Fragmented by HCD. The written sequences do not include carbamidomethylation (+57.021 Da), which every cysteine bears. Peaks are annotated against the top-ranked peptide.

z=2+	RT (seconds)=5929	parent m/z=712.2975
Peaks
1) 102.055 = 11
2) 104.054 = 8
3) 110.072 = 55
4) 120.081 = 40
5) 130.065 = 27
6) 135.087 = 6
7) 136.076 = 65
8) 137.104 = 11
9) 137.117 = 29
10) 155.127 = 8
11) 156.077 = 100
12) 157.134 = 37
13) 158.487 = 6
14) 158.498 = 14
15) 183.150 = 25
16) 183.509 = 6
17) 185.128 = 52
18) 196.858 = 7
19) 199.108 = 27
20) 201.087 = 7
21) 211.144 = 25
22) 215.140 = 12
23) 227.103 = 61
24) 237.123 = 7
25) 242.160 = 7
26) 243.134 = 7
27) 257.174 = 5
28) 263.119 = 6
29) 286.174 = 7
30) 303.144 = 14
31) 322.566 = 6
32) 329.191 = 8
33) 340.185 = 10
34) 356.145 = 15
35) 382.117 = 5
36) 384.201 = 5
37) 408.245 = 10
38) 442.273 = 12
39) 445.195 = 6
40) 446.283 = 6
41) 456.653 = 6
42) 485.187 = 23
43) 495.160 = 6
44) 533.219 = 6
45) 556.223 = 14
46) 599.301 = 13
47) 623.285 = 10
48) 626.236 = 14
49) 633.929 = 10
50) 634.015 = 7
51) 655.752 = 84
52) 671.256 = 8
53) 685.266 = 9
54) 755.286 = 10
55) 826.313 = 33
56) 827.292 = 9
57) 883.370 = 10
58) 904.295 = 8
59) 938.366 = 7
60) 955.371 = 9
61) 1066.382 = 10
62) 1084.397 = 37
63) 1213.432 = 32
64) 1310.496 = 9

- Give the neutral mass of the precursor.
  Taking the proton mass 1.00728 off the m/z and then multiplying by 2 gives 1422.580 Da.

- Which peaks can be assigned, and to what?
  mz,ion
156.077,y1
655.752,y10++
136.076,Imm-Y
227.103,PE internal
110.072,Imm-H
120.081,Imm-F
1084.397,y8
826.313,y6
1213.432,y9
199.108,PE-CO internal
183.150,a2
211.144,b2
485.187,PEEE internal
356.145,PEE internal
626.236,y4
303.144,y2
556.223,PEEEA internal
102.055,Imm-E
755.286,y5
340.185,b3
1066.382,y8-H2O
685.266,PEEEAE internal
1310.496,y10
955.371,y7
201.087,EA internal

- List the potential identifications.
  LPEEEAECYFH (confident, 99%)

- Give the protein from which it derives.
  Pyridoxine-5'-phosphate oxidase (PNPO, Q9NVS9), residues 149 to 159.

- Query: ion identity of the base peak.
  What appears at m/z 156.077 is y1, namely the last residue (H), charge 1+.

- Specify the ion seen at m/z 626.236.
  m/z 626.236, ion y4, the last 4 residues (CYFH), charge 1+.

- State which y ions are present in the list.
  y1, y2, y4, y5, y6, y7, y8, y9 and y10.